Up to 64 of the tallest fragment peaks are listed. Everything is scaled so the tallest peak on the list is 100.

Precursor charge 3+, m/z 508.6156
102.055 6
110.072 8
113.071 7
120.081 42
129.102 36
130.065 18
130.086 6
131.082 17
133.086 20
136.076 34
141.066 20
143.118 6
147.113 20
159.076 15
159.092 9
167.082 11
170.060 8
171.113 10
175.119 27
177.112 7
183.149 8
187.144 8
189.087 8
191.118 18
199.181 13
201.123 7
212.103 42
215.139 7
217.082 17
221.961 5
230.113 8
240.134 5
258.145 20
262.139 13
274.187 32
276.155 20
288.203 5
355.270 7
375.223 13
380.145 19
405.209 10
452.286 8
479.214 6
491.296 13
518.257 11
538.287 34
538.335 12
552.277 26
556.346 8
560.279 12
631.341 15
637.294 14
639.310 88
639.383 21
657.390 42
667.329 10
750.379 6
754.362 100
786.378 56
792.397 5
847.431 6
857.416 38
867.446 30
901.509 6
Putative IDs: {"KIINSTISEYVEK": "very high"}
Modified residues: none
Monoisotopic mass: 1522.8243 Da
Precursor error: +0.5 ppm
Precursor neutral mass: 1522.825 Da
Order taken from the database: K1-I3, N4-S5
Fragment annotation:
y1 147.113
y2 276.155
y3 375.223
y4 538.287
y5 667.329
y6 754.362
y7 867.446
b3 355.270
b5 556.346
b6 657.390
y1-H2O 129.102
y1-NH3 130.086
y2-H2O 258.145
b4-NH3 452.286
b5-H2O 538.335
b6-H2O 639.383
SEY internal 380.145
SEYV internal 479.214
immonium E 102.055
immonium Y 136.076

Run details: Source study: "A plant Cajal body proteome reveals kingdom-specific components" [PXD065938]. The sample was taken from Nicotiana benthamiana. Conditions of this sample: material: leaf; extract: streptavidin-enriched biotinylated proteins; treatment: biotin labelling; method: Q Exactive HF, top7; pooled peak list. The sample was digested using trypsin. Processing: isotope clusters collapsed and converted to charge 1; other peaks left as measured.